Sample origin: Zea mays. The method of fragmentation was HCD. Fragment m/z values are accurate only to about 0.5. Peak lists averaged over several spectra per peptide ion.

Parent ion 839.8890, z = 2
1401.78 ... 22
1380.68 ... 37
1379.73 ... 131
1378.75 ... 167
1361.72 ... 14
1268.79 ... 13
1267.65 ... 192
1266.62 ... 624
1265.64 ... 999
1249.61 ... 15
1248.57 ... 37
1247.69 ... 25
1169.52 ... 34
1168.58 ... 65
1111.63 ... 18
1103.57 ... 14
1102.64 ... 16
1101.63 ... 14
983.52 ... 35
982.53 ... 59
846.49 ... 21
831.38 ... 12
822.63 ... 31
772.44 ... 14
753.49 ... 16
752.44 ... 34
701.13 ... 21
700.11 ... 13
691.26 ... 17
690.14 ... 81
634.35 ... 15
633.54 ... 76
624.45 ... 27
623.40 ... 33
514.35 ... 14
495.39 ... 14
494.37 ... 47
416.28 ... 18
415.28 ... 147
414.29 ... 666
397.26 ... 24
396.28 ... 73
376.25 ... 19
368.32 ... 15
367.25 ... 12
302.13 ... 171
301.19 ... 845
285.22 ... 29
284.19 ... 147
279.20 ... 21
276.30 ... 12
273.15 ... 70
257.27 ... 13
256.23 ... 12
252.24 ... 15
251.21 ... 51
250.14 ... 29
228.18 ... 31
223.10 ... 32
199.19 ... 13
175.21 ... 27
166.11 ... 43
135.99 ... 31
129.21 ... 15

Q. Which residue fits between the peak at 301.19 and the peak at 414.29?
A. Taking the difference yields 113.10, in agreement with leucine or isoleucine (L/I), residue mass 113.08.

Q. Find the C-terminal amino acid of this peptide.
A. R = arginine.

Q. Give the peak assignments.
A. y1 +R 175.21 | y4 +FAT 494.37 | y5 +E 623.40 | y6 +E 752.44 | y8 +TE 982.53 | y10 +GE 1168.58 | y11 +P 1265.64 | y11²⁺ 633.54 | y12 +L 1378.75 | y12²⁺ 690.14 | b2 +YH 301.19 | b3 +L 414.29 | y11-H2O 1247.69 | y11-NH3 1248.57 | b2-NH3 284.19 | b3-H2O 396.28 | a2 273.15 | b3 iso1 415.28 | y4 iso1 495.39 | y6 iso1 753.49 | y8 iso1 983.52 | y10 iso1 1169.52 | y11-NH3 iso1 1249.61 | y11 iso1 1266.62 | y12 iso1 1379.73

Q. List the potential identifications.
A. YHLPGETEEEFATR (99%)

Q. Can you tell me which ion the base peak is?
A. m/z 1265.64 corresponds to y11, i.e. the last 11 residues (PGETEEEFATR), charge 1+.

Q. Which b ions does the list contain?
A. b2 and b3.